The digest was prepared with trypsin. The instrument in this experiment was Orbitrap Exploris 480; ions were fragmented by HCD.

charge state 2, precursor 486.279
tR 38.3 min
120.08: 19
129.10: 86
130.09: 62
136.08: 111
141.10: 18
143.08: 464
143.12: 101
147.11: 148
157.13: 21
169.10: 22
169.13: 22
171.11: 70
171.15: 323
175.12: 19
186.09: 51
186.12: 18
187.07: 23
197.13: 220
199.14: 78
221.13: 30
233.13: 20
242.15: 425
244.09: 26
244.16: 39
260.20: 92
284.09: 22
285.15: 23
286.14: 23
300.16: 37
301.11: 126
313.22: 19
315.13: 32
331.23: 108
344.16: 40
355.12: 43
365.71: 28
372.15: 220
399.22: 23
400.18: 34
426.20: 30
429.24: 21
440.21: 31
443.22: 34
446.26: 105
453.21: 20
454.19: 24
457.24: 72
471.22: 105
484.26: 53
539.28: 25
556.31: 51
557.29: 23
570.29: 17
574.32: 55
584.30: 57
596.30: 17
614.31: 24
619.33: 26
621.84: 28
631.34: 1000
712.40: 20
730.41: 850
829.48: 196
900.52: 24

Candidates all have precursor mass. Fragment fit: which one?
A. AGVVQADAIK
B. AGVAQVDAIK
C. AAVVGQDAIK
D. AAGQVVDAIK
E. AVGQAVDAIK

C. Matched b and y ion counts: 5 for A, 5 for B, 12 for C, 7 for D and 6 for E.

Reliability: 0.99
Assignments:
129.10 → y1-H2O
130.09 → y1-NH3
143.08 → b2
143.12 → int(AV-CO)
147.11 → y1
171.11 → int(AV)
171.15 → int(VV-CO)
186.09 → int(GQ)
187.07 → int(DA)
199.14 → int(VV)
242.15 → b3
244.09 → int(QD)
260.20 → y2
285.15 → int(VGQ)
300.16 → int(DAI)
301.11 → int(GQD)
313.22 → y3-H2O
315.13 → int(QDA)
331.23 → y3
365.71 → y7 2+
372.15 → int(GQDA)
400.18 → int(VGQD)
446.26 → y4
556.31 → y5-H2O
557.29 → y5-NH3
574.32 → y5
614.31 → y6-NH3
631.34 → y6
712.40 → y7-H2O
730.41 → y7
829.48 → y8
900.52 → y9